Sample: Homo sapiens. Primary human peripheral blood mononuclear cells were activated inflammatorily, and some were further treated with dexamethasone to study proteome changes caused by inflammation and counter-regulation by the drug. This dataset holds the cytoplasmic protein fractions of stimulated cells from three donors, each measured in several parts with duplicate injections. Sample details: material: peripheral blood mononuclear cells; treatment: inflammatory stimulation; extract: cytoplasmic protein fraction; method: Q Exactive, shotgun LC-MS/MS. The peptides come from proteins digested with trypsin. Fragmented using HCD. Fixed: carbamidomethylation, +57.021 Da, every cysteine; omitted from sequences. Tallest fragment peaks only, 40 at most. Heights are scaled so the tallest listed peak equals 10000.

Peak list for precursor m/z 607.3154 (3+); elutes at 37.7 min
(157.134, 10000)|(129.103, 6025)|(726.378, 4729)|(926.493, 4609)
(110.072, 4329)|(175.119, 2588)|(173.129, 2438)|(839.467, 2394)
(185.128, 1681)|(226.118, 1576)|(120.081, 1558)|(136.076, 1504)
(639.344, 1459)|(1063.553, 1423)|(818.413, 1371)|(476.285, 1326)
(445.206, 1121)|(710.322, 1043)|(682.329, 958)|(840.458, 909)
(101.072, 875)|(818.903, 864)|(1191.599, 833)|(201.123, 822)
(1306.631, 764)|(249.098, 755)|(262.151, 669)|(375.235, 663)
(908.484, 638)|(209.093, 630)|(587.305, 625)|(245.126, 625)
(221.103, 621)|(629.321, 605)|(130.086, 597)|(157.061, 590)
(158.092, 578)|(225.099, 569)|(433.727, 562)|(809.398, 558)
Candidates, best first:
#1 AISNKDQHSISYTLSR, almost certain
Modified residues: none
Calculated mass: 1818.9224 Da
Precursor error: +1.1 ppm
Matched intensity: 75%
Bond coverage: 12 of 15
Source protein: E3 ubiquitin-protein ligase pellino homolog 1 (PELI1, Q96FA3)
Residues: 68-83
Organism: Homo sapiens
Marked peaks:
mz,ion
101.072,Imm-Q
110.072,Imm-H
136.076,Imm-Y
157.134,a2
158.092,y1-NH3
173.129,IS-CO internal
175.119,y1
185.128,b2
201.123,IS internal
225.099,HS internal
245.126,y2-NH3
262.151,y2
375.235,y3
445.206,SNKD internal
476.285,y4
587.305,y10-H2O++
629.321,b6
639.344,y5
726.378,y6
809.398,y14-H2O++
818.413,y14++
839.467,y7
908.484,y8-H2O
926.493,y8
1063.553,y9
1191.599,y10
1306.631,y11